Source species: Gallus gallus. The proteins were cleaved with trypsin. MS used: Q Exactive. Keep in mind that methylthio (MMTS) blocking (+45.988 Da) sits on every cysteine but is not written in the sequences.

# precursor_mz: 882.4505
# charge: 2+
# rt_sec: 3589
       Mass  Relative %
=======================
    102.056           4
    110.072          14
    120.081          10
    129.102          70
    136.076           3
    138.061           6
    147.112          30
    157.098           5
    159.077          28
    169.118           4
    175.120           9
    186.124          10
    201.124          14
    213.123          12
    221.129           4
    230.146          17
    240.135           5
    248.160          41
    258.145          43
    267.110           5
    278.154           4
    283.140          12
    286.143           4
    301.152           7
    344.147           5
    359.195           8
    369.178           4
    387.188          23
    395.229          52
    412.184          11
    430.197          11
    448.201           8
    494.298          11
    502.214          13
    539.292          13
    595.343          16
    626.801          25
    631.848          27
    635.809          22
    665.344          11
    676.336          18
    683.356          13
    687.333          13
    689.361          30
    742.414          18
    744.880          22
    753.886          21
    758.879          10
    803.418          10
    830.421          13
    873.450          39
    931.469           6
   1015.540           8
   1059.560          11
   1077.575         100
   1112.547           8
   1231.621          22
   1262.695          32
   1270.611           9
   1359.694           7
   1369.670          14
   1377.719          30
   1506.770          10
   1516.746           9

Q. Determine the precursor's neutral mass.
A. Neutral mass: 1762.886 Da; formula: (m/z − 1.00728) × 2.

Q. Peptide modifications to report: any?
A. Yes, it carries deamidation on N5.

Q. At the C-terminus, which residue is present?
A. Lysine, K.

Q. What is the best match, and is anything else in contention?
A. TGVEN(deam)GKPTHFTVFTK
Reliability: 0.99

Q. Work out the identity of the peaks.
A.
y1: 147.112
y2: 248.160
y3: 395.229
y4: 494.298
y5: 595.343
y6: 742.414
y9: 1077.575
y9++: 539.292
y11: 1262.695
y11++: 631.848
y12: 1377.719
y12++: 689.361
y13: 1506.770
y13++: 753.886
y14++: 803.418
b2: 159.077
b3: 258.145
b4: 387.188
b5: 502.214
b7: 687.333
b12: 1270.611
b12++: 635.809
b13: 1369.670
b14: 1516.746
b14++: 758.879
y1-H2O: 129.102
y9-H2O: 1059.560
y12-H2O: 1359.694
y13-H2O++: 744.880
b3-H2O: 240.135
b4-H2O: 369.178
b12-H2O++: 626.801
b13-H2O++: 676.336
a4: 359.195
prec-H2O++: 873.450
internal GV: 157.098
internal GK: 186.124
internal TV: 201.124
internal GVE: 286.143
internal N(deam)GK: 301.152
internal VEN(deam): 344.147
internal EN(deam)GK: 430.197
internal PTHFTV: 683.356
imm. E: 102.056
imm. H: 110.072
imm. F: 120.081

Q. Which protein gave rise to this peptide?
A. Filamin B (FLNB, A0A1D5NYG3), residues 877 to 892.

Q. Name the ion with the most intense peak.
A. m/z 1077.575 = y9; the last 9 residues (PTHFTVFTK), charge 1+.